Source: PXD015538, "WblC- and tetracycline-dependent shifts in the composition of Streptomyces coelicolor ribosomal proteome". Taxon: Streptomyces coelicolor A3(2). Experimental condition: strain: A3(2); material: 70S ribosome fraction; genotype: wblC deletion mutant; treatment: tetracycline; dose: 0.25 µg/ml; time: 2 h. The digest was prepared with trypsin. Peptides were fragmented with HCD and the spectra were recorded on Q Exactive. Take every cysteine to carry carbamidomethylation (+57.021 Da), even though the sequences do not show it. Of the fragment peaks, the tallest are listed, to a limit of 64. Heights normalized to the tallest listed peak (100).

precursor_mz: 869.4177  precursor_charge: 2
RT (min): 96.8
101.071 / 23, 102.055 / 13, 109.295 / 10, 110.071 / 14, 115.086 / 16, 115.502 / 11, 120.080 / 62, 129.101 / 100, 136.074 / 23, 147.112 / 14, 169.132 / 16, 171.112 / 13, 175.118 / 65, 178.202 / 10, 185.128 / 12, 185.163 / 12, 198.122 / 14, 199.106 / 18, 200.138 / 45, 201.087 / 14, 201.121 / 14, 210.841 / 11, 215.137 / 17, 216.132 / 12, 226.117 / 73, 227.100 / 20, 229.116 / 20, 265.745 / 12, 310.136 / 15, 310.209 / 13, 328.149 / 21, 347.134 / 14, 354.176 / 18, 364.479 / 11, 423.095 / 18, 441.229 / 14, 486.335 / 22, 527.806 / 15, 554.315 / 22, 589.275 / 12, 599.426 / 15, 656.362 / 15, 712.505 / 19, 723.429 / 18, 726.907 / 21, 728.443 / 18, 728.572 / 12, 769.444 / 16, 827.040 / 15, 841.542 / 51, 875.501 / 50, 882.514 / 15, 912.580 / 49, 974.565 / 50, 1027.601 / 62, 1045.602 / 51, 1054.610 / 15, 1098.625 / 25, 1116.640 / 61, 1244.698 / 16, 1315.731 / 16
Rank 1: CDM(ox)AGAAAVFAAVVAAAR
Confidence in the match: 90%
Modifications: oxidation on M3
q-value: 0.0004
Protein: Probable cytosol aminopeptidase (pepA, Q9S2Q7)
Order not shown by the fragments: C1-M3, G5-A6, F10-A17
Peaks accounted for:
101.071 / 23 = unassigned, 102.055 / 13 = unassigned, 109.295 / 10 = unassigned, 110.071 / 14 = unassigned, 115.086 / 16 = unassigned, 115.502 / 11 = unassigned, 120.080 / 62 = Imm-F, 129.101 / 100 = unassigned, 136.074 / 23 = unassigned, 147.112 / 14 = unassigned, 169.132 / 16 = unassigned, 171.112 / 13 = unassigned, 175.118 / 65 = y1, 178.202 / 10 = unassigned, 185.128 / 12 = unassigned, 185.163 / 12 = unassigned, 198.122 / 14 = unassigned, 199.106 / 18 = unassigned, 200.138 / 45 = unassigned, 201.087 / 14 = unassigned, 201.121 / 14 = unassigned, 210.841 / 11 = unassigned, 215.137 / 17 = unassigned, 216.132 / 12 = unassigned, 226.117 / 73 = unassigned, 227.100 / 20 = unassigned, 229.116 / 20 = unassigned, 265.745 / 12 = unassigned, 310.136 / 15 = unassigned, 310.209 / 13 = unassigned, 328.149 / 21 = unassigned, 347.134 / 14 = internal-M(ox)AGA, 354.176 / 18 = unassigned, 364.479 / 11 = unassigned, 423.095 / 18 = b3, 441.229 / 14 = unassigned, 486.335 / 22 = unassigned, 527.806 / 15 = unassigned, 554.315 / 22 = unassigned, 589.275 / 12 = unassigned, 599.426 / 15 = unassigned, 656.362 / 15 = unassigned, 712.505 / 19 = unassigned, 723.429 / 18 = unassigned, 726.907 / 21 = unassigned, 728.443 / 18 = unassigned, 728.572 / 12 = unassigned, 769.444 / 16 = unassigned, 827.040 / 15 = unassigned, 841.542 / 51 = unassigned, 875.501 / 50 = y9, 882.514 / 15 = unassigned, 912.580 / 49 = unassigned, 974.565 / 50 = y10, 1027.601 / 62 = unassigned, 1045.602 / 51 = y11, 1054.610 / 15 = unassigned, 1098.625 / 25 = unassigned, 1116.640 / 61 = y12, 1244.698 / 16 = y14, 1315.731 / 16 = y15